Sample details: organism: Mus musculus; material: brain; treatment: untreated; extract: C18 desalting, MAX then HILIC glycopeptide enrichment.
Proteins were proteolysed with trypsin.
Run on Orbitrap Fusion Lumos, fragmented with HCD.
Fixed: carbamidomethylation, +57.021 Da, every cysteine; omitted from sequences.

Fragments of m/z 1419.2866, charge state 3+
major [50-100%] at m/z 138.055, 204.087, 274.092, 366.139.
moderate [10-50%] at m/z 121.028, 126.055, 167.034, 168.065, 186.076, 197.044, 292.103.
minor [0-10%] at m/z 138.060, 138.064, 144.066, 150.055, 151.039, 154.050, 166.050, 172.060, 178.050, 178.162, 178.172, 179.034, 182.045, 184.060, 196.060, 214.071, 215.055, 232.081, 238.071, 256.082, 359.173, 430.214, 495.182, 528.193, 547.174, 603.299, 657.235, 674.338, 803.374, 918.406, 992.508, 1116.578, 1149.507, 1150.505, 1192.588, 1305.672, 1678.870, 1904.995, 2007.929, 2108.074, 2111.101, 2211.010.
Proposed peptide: LMNAPLYLAEWQNITK plus an N-glycan near 2351 Da; its composition is open
Estimated confidence: probable
Marked peaks:
138.055	oxonium HexNAc fragment
204.087	oxonium HexNAc
274.092	oxonium NeuAc-H2O
366.139	oxonium HexHexNAc
168.065	oxonium HexNAc-2H2O
186.076	oxonium HexNAc-H2O
292.103	oxonium NeuAc
144.066	oxonium HexNAc fragment
2108.074	Y1
657.235	oxonium HexHexNAcNeuAc
1904.995	Y0
528.193	oxonium Hex2HexNAc
359.173	b3
430.214	b4
1116.578	b10